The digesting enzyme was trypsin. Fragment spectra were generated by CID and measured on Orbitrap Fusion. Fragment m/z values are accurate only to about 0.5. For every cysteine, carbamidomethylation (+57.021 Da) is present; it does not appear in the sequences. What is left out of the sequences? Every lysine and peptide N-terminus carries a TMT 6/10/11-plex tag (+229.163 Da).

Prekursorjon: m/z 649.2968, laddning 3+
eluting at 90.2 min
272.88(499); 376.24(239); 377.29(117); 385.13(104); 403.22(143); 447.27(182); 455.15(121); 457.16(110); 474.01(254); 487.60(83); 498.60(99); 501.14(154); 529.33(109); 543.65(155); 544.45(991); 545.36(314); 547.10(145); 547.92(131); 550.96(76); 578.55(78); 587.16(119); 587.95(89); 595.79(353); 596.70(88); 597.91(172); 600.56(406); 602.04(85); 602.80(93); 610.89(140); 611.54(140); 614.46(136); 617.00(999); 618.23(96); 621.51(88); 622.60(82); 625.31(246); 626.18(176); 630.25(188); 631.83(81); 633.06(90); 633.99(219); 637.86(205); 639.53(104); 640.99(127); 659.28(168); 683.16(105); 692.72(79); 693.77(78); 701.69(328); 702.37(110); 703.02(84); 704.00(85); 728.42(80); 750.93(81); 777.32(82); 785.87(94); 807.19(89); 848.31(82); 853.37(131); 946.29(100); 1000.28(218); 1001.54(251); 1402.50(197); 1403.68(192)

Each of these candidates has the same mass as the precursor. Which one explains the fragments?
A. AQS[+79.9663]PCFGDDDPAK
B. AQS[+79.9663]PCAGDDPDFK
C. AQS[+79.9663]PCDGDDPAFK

Choice A, AQS[+79.9663]PCFGDDDPAK. Matched b and y fragment ions: 13 for A, 5 for B and 5 for C.

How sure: 99%
Fragment assignments: 272.88 [y3++], 376.24 [y1], 447.27 [y2], 474.01 [y7++], 501.14 [b6++], 529.33 [b7++], 544.45 [y3], 545.36 [y3 iso1], 547.10 [y8++], 587.16 [b8++], 617.00 [parent-H3PO4+++], 659.28 [y4], 692.72 [b10-H2O++], 701.69 [b10++], 785.87 [b12++], 853.37 [b5], 946.29 [y7], 1000.28 [b6], 1402.50 [b10], 1403.68 [b10 iso1]